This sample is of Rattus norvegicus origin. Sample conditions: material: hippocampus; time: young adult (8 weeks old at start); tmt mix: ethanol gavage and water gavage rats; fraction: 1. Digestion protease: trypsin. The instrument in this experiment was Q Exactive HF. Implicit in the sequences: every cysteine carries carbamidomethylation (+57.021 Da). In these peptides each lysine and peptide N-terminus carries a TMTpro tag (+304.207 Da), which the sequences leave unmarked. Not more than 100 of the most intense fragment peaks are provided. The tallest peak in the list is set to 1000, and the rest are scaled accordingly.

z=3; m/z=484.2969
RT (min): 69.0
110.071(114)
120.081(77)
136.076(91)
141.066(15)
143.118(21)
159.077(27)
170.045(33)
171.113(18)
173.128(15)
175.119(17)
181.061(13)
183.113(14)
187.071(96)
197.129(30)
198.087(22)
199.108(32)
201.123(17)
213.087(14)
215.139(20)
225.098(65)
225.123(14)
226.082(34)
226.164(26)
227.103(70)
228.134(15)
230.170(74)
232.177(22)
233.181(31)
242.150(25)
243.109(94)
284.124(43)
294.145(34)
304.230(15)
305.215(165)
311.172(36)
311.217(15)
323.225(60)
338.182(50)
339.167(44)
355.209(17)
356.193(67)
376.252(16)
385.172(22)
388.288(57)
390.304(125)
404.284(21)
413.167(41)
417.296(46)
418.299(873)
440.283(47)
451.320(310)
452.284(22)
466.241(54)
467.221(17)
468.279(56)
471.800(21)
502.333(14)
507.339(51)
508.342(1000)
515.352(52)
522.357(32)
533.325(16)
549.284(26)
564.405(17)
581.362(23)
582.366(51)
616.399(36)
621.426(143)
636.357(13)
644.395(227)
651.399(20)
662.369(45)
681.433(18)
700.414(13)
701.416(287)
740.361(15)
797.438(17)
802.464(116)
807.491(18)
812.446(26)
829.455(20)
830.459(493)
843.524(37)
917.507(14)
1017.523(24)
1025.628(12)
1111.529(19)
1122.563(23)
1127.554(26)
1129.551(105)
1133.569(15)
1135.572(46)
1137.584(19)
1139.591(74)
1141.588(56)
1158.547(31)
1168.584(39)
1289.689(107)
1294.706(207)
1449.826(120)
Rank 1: LPEGELGK (prob. 99%)
PTMs: only the fixed ones
Molecular formula: C53[13C]14H113N11[15N]4O19
Theoretical neutral mass: 1449.8688 Da
Mass error: +0.0 ppm
Explained intensity: 59%
Bonds covered: 7 of 7
Precursor neutral mass: 1449.869 Da
Residues the ladder does not order: none
Fragment matches: 143.118 LG-CO internal | 159.077 EG-CO internal | 171.113 LG internal | 187.071 EG internal | 199.108 PE-CO internal | 226.164 y_1^2+ | 227.103 PE internal | 284.124 PEG internal | 305.215 whole tag | 311.217 y_3^2+ | 390.304 a_1 | 413.167 PEGE internal | 418.299 b_1 | 451.320 y_1 | 508.342 y_2 | 515.352 b_2 | 616.399 a_3 | 621.426 y_3 | 644.395 b_3 | 701.416 b_4 | 802.464 a_5 | 807.491 y_5 | 812.446 b_5-H2O | 830.459 b_5